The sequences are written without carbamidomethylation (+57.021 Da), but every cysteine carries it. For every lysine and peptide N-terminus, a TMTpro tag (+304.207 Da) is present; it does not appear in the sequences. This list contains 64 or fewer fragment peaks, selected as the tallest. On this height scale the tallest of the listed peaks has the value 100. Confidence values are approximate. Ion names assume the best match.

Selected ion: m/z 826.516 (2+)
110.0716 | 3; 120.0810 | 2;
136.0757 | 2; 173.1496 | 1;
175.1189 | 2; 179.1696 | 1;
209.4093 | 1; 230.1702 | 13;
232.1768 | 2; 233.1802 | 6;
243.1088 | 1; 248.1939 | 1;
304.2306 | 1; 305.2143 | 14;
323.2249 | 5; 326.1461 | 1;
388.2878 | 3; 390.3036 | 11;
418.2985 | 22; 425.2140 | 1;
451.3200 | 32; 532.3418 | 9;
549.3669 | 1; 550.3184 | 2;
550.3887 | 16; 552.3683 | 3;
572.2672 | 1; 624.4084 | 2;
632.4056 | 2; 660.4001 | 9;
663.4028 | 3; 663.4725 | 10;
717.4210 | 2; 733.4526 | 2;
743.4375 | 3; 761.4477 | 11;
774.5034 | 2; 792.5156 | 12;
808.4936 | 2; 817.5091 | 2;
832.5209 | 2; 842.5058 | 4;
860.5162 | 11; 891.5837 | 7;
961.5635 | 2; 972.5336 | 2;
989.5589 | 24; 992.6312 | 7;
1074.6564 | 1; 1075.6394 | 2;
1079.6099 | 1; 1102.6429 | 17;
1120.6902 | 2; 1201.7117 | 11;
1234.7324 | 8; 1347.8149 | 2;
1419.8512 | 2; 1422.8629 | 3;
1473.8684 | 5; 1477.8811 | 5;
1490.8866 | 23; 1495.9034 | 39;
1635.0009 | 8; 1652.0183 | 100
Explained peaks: 451.3200: y1 | 550.3887: y2 | 663.4725: y3 | 792.5156: y4 | 891.5837: y5 | 992.6312: y6 | 1120.6902: y7 | 1234.7324: y8 | 418.2985: b1 | 532.3418: b2 | 660.4001: b3 | 761.4477: b4 | 860.5162: b5 | 989.5589: b6 | 1102.6429: b7 | 1201.7117: b8 | 774.5034: y4-H2O | 743.4375: b4-H2O | 842.5058: b5-H2O | 972.5336: b6-NH3 | 390.3036: a1 | 632.4056: a3 | 733.4526: a4 | 832.5209: a5 | 961.5635: a6 | 817.5091: p-H2O²⁺ | 1652.0183: p | 243.1088: NQ internal | 305.2143: whole tag
Proposed peptide: INQTVEIVK (prob. 99%)
Modifications: only the fixed ones
Calculated mass: 1651.0166 Da
Share of listed intensity explained: 70%
Backbone bonds with an ion: 8 of 8
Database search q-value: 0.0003
Taxon: Python bivittatus
Measured neutral mass: 1651.017 Da

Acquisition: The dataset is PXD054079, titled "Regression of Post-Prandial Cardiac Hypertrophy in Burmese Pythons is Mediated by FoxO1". The specimen is from Python bivittatus. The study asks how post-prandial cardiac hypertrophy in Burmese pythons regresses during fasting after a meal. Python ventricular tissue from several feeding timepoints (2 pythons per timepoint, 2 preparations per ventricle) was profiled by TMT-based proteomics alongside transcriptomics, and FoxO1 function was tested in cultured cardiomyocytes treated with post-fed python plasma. Experimental condition: material: heart ventricle tissue; mixed: pooled feeding timepoints (TMT multiplex). The proteins had been digested by trypsin. What were the spectra measured on? Q Exactive HF-X. Charge deconvolution was applied to those fragments whose charge was readable.